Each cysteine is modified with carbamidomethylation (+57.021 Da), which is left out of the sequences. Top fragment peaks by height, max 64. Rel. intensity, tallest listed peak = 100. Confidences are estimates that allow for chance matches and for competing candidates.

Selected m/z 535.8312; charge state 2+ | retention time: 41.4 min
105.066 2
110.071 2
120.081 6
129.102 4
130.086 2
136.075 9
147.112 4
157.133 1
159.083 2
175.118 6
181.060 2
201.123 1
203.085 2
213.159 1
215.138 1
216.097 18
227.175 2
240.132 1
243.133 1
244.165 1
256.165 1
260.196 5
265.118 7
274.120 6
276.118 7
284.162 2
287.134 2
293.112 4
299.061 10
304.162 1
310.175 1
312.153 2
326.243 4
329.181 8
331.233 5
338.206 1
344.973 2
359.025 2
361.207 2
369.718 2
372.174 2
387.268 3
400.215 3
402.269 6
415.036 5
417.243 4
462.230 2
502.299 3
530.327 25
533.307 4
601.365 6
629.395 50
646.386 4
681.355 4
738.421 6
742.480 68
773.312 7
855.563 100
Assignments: 855.563 -> y7, 742.480 -> y6, 629.395 -> y5, 530.327 -> y4, 216.097 -> b2, 329.181 -> b3, 175.118 -> y1, 326.243 -> LLV internal, 417.243 -> y3, 400.215 -> y3-NH3, 227.175 -> LL internal, 312.153 -> b3-NH3, 287.134 -> y2-NH3, 243.133 -> LE internal, 215.138 -> LE-CO internal, 213.159 -> LV internal, 304.162 -> y2
Proposed sequence: SQLLVLLER [almost certain]
Monoisotopic mass: 1069.6495 Da; Precursor error: -1.6 ppm; Share of listed intensity explained: 67%; Backbone bonds with an ion: 7 of 8; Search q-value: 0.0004; Protein: CBS domain-containing protein (PPAR00522_LOCUS2485, A0A7S0ULL4); Neutral mass: 1069.648 Da

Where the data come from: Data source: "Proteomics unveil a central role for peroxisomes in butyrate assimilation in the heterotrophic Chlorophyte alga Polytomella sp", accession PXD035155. The origin of the sample is Polytomella sp. SAG 198.80. Conditions of this sample: strain: SAG 198.80; material: cells; medium: HBP medium with butyrate (1 gC/L); time: exponential growth phase. Protease used: trypsin. Instrument for these spectra: Q Exactive HF.